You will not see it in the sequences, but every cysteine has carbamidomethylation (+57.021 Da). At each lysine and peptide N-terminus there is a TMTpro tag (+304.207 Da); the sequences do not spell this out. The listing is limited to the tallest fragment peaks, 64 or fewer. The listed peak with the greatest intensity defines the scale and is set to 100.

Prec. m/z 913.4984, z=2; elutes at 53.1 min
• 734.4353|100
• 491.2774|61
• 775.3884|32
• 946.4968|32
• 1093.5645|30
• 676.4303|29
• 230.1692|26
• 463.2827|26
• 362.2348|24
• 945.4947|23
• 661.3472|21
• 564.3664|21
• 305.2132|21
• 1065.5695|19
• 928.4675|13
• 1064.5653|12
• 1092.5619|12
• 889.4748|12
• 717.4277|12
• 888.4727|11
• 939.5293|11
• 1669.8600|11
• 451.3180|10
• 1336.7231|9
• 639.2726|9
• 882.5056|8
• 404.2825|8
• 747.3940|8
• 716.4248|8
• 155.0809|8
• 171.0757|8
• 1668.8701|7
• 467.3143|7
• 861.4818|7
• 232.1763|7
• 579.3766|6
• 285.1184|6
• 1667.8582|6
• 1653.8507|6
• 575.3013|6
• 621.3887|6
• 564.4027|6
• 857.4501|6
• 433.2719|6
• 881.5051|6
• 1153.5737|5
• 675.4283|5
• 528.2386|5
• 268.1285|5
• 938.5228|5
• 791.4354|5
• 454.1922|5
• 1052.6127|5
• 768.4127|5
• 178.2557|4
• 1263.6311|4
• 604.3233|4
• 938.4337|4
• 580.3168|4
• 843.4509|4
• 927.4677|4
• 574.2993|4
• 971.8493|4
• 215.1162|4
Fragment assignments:
* 171.0757 = P[Oxidation]G internal
* 285.1184 = P[Oxidation]GN internal
* 305.2132 = intact tag
* 362.2348 = b1
* 451.3180 = y1
* 463.2827 = a2
* 491.2774 = b2
* 564.3664 = y2
* 604.3233 = b3
* 621.3887 = y3
* 661.3472 = b4
* 716.4248 = y4-H2O
* 734.4353 = y4
* 747.3940 = a5
* 775.3884 = b5
* 881.5051 = y5
* 888.4727 = b6
* 889.4748 = b6 isotope
* 928.4675 = b7-NH3
* 938.5228 = y6
* 945.4947 = b7
* 1064.5653 = a8
* 1092.5619 = b8
First choice: GEP[Oxidation]GNIGFP[Oxidation]GP[Oxidation]K - 90%
Modifications: oxidation on P3, oxidation on P9 and oxidation on P11
Molecular formula: C69[13C]14H130N16[15N]4O25
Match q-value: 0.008
Protein: Collagen alpha-2(I) chain (COL1A2, P08123)
Position in protein: 487-498
Organism: Homo sapiens
Neutral mass: 1824.982 Da

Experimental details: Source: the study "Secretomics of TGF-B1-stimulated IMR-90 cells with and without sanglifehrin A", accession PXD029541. Sample species: Homo sapiens. The digest was prepared with trypsin.